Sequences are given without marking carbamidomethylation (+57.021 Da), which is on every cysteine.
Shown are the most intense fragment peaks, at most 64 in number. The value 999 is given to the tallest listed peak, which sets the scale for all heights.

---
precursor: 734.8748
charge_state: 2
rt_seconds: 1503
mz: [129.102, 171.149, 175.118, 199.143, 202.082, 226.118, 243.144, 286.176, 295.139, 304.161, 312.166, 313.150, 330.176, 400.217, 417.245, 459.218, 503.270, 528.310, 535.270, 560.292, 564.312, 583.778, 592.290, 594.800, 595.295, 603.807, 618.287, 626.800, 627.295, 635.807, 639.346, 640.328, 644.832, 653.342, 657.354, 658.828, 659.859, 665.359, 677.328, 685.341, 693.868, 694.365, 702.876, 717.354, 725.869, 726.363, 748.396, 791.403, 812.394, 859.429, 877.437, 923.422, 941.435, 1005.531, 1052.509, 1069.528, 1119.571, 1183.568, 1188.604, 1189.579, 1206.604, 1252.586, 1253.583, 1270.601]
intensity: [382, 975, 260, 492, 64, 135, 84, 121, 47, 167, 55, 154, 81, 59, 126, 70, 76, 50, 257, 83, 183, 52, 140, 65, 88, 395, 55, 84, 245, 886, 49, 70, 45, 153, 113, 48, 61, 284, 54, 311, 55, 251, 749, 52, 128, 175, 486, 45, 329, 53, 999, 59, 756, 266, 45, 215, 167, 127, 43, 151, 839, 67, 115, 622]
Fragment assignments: a2 = 171.149, y1 = 175.118, b2 = 199.143, internal SN = 202.082, internal NK = 243.144, b3 = 286.176, y2 = 304.161, internal SNK-H2O = 312.166, internal SNK = 330.176, b4 = 400.217, y3 = 417.245, internal SNKE = 459.218, y8-CH4SO++ = 503.270, b5 = 528.310, y8++ = 535.270, y9-CH4SO++ = 560.292, y4 = 564.312, y9-NH3++ = 583.778, y9++ = 592.290, y10-CH4SO++ = 603.807, y10-H2O++ = 626.800, y10-NH3++ = 627.295, y10++ = 635.807, b6-H2O = 639.346, b6-NH3 = 640.328, y11-CH4SO++ = 653.342, b6 = 657.354, y5 = 665.359, y11++ = 685.341, precursor-CH4SO++ = 702.876, precursor-H2O++ = 725.869, precursor-NH3++ = 726.363, y6-CH4SO = 748.396, y6 = 812.394, y7-CH4SO = 877.437, y7-H2O = 923.422, y7 = 941.435, y8-CH4SO = 1005.531, b9 = 1052.509, y8 = 1069.528, y9-CH4SO = 1119.571, y9 = 1183.568, y10-CH4SO = 1206.604, y10-H2O = 1252.586, y10-NH3 = 1253.583, y10 = 1270.601
Peptide: VVSNKEM[+15.9949]TFIER [99%]
Modified residues: oxidation on M7
Formula: C63H105N17O21S
Calculated monoisotopic mass: 1467.7392 Da
Share of listed intensity explained: 87%
Cleavages seen: 11 of 11
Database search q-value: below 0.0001
From protein: NADH-quinone oxidoreductase subunit I (nuoI, A5FKJ9)
Protein positions: 14-25
Precursor neutral mass: 1467.735 Da

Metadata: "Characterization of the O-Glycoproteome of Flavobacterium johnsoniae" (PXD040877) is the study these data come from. Organism of origin: Flavobacterium johnsoniae UW101. Recorded for this sample: strain: UW101; extract: SDS-PAGE gel bands, trypsin digest. The protease used was trypsin. The peptides were measured on Orbitrap Fusion Lumos.